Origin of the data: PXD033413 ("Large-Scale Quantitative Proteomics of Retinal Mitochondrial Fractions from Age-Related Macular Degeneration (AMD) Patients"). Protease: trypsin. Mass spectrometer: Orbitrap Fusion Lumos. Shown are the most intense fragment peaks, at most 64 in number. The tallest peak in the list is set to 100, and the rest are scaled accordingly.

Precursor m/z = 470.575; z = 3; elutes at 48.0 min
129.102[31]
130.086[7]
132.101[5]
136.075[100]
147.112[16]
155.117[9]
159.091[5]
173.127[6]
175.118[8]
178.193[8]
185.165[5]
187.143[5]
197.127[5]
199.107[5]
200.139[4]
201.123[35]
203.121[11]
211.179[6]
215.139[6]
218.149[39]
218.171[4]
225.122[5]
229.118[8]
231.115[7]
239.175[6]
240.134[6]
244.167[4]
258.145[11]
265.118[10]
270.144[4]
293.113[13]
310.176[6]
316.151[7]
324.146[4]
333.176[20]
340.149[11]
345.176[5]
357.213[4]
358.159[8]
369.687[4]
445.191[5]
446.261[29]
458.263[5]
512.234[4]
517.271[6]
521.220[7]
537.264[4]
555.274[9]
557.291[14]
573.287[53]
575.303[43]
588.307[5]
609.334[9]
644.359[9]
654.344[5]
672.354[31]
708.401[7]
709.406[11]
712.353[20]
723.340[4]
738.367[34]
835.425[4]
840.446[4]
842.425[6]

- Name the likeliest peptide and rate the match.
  {"KESLDVYELDAK": "99%"}

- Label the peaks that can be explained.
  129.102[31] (y1-H2O)
130.086[7] (y1-NH3)
132.101[5] (?)
136.075[100] (imm(Y))
147.112[16] (y1)
155.117[9] (?)
159.091[5] (?)
173.127[6] (?)
175.118[8] (?)
178.193[8] (?)
185.165[5] (?)
187.143[5] (?)
197.127[5] (?)
199.107[5] (?)
200.139[4] (y2-H2O)
201.123[35] (y2-NH3)
203.121[11] (?)
211.179[6] (?)
215.139[6] (?)
218.149[39] (y2)
218.171[4] (?)
225.122[5] (?)
229.118[8] (internal LD)
231.115[7] (?)
239.175[6] (?)
240.134[6] (b2-H2O)
244.167[4] (?)
258.145[11] (b2)
265.118[10] (internal YE-CO)
270.144[4] (?)
293.113[13] (internal YE)
310.176[6] (?)
316.151[7] (y3-NH3)
324.146[4] (?)
333.176[20] (y3)
340.149[11] (internal ELD-H2O)
345.176[5] (b3)
357.213[4] (?)
358.159[8] (internal ELD)
369.687[4] (y6++)
445.191[5] (internal ESLD)
446.261[29] (y4)
458.263[5] (b4)
512.234[4] (?)
517.271[6] (?)
521.220[7] (internal YELD)
537.264[4] (?)
555.274[9] (b5-H2O)
557.291[14] (y5-H2O)
573.287[53] (b5)
575.303[43] (y5)
588.307[5] (?)
609.334[9] (?)
644.359[9] (a6)
654.344[5] (b6-H2O)
672.354[31] (b6)
708.401[7] (?)
709.406[11] (?)
712.353[20] (?)
723.340[4] (?)
738.367[34] (y6)
835.425[4] (b7)
840.446[4] (?)
842.425[6] (?)